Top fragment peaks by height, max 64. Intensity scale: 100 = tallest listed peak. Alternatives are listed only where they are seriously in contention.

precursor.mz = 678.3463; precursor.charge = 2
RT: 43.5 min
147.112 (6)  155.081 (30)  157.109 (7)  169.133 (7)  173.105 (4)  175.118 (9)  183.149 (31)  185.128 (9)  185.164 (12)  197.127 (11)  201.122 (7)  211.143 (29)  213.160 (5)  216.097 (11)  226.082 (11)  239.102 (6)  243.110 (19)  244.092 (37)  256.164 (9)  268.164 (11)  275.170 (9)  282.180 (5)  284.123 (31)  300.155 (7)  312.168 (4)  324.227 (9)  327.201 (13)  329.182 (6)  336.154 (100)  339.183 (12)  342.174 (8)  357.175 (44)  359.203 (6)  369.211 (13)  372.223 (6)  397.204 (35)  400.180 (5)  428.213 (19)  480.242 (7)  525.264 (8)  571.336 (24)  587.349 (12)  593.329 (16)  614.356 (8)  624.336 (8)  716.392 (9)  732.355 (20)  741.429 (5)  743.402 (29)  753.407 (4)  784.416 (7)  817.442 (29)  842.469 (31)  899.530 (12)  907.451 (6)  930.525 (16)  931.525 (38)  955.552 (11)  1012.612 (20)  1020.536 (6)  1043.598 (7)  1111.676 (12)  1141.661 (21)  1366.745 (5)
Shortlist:
  NELAPVPGEIPGY: 99%
Elemental formula: C62H94N14O20
Calculated mass: 1354.6769 Da
Intensity explained: 41%
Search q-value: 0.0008
Neutral mass: 1354.678 Da
Assigned peaks: 216.097 -> a2; 226.082 -> b2-H2O; 239.102 -> y2; 244.092 -> b2; 268.164 -> internal APV; 282.180 -> internal LAP; 284.123 -> internal PGE; 300.155 -> internal GEI; 329.182 -> a3; 336.154 -> y3; 357.175 -> b3; 397.204 -> internal PGEI; 428.213 -> b4; 480.242 -> internal PVPGE; 525.264 -> b5; 593.329 -> internal PVPGEI; 624.336 -> b6; 732.355 -> y7; 907.451 -> b9; 1020.536 -> b10

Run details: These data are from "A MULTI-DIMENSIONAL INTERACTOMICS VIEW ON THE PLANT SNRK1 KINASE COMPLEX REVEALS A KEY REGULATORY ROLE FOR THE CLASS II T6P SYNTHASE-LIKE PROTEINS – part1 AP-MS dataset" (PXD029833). Sample from Arabidopsis thaliana. enzyme=trypsin.